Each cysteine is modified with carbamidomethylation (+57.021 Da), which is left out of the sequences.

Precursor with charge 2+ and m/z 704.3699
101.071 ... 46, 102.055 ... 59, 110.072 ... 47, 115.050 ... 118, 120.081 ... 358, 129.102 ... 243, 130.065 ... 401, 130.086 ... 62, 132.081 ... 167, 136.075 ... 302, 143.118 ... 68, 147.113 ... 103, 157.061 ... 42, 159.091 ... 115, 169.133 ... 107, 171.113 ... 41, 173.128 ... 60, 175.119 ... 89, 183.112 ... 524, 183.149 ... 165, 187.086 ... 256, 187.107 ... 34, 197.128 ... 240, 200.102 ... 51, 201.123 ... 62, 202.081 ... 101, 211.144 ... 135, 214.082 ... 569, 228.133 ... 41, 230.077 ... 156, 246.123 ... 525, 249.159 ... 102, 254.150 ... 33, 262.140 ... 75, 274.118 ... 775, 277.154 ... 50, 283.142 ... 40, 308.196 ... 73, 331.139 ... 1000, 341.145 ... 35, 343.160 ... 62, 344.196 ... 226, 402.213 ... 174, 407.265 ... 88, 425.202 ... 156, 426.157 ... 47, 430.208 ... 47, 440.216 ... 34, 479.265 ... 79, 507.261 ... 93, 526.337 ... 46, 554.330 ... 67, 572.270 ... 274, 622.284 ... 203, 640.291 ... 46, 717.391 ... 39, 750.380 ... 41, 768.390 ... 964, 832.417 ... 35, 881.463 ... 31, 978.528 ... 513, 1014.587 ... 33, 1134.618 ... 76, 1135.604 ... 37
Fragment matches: 147.113: y1+ | 262.140: y2+ | 425.202: y3+ | 572.270: y4+ | 768.390: y6+ | 978.528: y8+ | 1134.618: y10+ | 274.118: b2+ | 331.139: b3+ | 430.208: b4+ | 129.102: y1-H2O+ | 130.086: y1-NH3+ | 750.380: y6-H2O+ | 246.123: a2+ | 402.213: a4+ | 169.133: internal VP-CO | 183.149: internal PI-CO | 197.128: internal VP | 211.144: internal PI | 254.150: internal GVP | 308.196: internal PIP | 344.196: internal PVF | 407.265: internal VPIP | 507.261: internal PVFY | 554.330: internal PIPVF | 622.284: internal PVFYD | 717.391: internal PIPVFY | 120.081: imm. F | 136.075: imm. Y | 159.091: imm. W
Rank 1: SWGVPIPVFYDK
Probability correct: 99%
Also possible: none
Calculated monoisotopic mass: 1406.7234 Da
Matched intensity: 67%
Backbone bonds with an ion: 8 of 11
Residues whose order the peaks leave open: S1-W2, P5-I6, P7-V8

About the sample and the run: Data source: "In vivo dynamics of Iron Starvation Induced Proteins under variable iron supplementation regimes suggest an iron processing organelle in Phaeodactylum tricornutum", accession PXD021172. The sample comes from Phaeodactylum tricornutum. Protease: trypsin. The experiment used Q Exactive Plus as its mass spectrometer.